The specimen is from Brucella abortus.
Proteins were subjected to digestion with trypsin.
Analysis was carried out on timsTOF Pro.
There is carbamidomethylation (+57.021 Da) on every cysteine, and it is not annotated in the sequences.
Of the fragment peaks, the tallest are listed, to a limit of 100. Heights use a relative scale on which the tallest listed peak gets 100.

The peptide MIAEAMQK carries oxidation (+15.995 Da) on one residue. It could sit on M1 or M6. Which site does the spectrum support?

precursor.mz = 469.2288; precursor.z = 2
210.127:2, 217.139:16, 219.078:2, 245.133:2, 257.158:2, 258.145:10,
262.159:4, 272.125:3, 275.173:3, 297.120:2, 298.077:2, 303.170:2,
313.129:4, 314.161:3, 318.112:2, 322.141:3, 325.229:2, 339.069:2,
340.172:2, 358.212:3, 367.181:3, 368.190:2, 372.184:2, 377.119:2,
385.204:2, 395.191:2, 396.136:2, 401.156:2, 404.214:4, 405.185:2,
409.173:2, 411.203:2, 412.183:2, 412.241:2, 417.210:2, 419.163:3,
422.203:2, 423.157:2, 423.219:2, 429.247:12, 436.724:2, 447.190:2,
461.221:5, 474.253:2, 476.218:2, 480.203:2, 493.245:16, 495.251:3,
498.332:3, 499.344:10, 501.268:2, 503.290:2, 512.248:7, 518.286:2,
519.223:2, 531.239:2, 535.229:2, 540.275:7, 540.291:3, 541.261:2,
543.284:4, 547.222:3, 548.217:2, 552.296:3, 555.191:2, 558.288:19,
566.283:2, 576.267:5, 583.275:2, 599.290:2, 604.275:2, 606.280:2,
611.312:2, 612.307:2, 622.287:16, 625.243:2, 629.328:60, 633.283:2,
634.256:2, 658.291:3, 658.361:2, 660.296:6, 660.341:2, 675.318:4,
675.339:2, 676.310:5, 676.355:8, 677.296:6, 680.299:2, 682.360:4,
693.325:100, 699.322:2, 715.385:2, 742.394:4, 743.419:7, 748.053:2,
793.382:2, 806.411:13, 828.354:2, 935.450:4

The modification lies on M6, hence MIAEAM(+15.99)QK. The assignment to M6 agrees with y4 at 493.245, y5 at 622.287 and y6 at 693.325, while the assignment to M1 does not.

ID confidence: near certain, 99%
Fragment matches:
ion	m/z
y6	693.33
y6-CH4SO	629.33
y5-CH4SO	558.29
a2	217.14
y5	622.29
y4	493.25
y7	806.41
y4-CH4SO	429.25
y2-NH3	258.15
y6-H2O	675.32
internal-AEA	272.13
y3-CH4SO	358.21
internal-AEAM(+15.99)	419.16
y2	275.17
b6-CH4SO	599.29
y5-H2O	604.28
b2	245.13
y4-NH3	476.22
y3	422.20
y7-NH3++	395.19
y3-NH3	405.19